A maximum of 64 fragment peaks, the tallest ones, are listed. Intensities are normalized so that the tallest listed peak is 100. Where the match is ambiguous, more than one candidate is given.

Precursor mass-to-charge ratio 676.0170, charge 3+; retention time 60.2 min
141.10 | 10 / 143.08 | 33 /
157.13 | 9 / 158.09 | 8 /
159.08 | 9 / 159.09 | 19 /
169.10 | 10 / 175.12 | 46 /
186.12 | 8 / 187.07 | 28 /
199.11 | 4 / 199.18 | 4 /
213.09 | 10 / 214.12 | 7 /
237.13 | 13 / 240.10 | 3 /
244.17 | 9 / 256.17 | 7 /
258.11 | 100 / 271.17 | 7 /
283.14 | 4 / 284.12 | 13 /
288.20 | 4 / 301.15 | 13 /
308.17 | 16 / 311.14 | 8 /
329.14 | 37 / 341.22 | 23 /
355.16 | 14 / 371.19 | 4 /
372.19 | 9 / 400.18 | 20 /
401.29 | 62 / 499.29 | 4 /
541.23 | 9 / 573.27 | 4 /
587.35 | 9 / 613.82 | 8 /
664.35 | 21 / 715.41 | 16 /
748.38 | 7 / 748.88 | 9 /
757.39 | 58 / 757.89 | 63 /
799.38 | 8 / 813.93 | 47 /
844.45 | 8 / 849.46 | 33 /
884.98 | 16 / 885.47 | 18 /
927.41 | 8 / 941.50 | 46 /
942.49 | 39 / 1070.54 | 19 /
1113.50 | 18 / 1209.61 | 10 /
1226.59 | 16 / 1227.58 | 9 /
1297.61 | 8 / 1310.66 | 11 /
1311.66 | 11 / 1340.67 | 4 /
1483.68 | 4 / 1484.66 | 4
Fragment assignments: 175.12 -> y1 | 288.20 -> y2 | 401.29 -> y3 | 587.35 -> y5 | 715.41 -> y6 | 844.45 -> y7 | 941.50 -> y8 | 1070.54 -> y9 | 613.82 -> y10++ | 664.35 -> y11++ | 757.39 -> y12++ | 813.93 -> y13++ | 849.46 -> y14++ | 143.08 -> b2 | 258.11 -> b3 | 329.14 -> b4 | 400.18 -> b5 | 158.09 -> y1-NH3 | 271.17 -> y2-NH3 | 499.29 -> y4-NH3 | 1209.61 -> y10-NH3 | 1310.66 -> y11-NH3 | 748.38 -> y12-H2O++ | 748.88 -> y12-NH3++ | 240.10 -> b3-H2O | 311.14 -> b4-H2O | 301.15 -> a4 | 372.19 -> a5 | 159.08 -> internal-AD-CO | 187.07 -> internal-AD | 256.17 -> internal-AAI | 355.16 -> internal-PEQ | 371.19 -> internal-DAAI | 573.27 -> internal-WTRE | 159.09 -> immonium W | 757.89 -> y12++ iso1 | 1311.66 -> y11-NH3 iso1
Proposed sequence: AADAAIWTREPEQADLIR (0.99)
Modified residues: none | Elemental formula: C88H140N26O29 | Theoretical neutral mass: 2025.0280 Da | Error: +0.6 ppm | Intensity explained: 73% | Bond coverage: 15 of 17 | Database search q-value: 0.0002 | Observed mass: 2025.029 Da | Stretches of unproven order: A14-D15

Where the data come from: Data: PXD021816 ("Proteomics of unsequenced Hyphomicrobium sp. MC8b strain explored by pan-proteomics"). Organism: Hyphomicrobium sp. MC8b. Experimental condition: strain: MC8b; material: cells; medium: mineral minimal medium; time: exponential phase; genome: PRJEB40967. Proteins were digested with trypsin. Which instrument? Q Exactive HF.